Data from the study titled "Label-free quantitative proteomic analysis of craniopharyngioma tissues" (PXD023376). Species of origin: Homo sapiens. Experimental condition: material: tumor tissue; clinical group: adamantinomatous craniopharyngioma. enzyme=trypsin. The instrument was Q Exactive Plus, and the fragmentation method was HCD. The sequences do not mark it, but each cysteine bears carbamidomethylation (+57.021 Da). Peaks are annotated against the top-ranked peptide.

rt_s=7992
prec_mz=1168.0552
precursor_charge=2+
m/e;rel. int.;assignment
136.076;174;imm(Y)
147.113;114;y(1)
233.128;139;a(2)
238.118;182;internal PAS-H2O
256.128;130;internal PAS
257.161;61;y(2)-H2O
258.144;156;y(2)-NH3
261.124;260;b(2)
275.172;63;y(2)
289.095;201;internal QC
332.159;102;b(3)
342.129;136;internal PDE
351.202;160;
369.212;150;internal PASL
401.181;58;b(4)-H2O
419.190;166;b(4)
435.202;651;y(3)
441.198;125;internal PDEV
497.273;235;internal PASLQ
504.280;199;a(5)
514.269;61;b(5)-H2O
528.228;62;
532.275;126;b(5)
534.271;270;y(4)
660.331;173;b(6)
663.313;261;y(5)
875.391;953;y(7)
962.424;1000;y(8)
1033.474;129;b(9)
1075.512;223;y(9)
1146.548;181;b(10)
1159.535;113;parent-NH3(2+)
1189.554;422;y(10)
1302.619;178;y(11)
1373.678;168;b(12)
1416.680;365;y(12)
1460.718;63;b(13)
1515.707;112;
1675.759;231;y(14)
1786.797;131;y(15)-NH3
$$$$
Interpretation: YPASLQCVNINISPDEVCQK
Confidence: very high, 99%
Could also be: none in contention
PTMs: only the fixed ones; Error: -1.1 ppm; Matched intensity: 96%; Backbone bonds with an ion: 16 of 19; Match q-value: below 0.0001; Residues whose order the peaks leave open: Y1-P2, C7-V8, P14-D15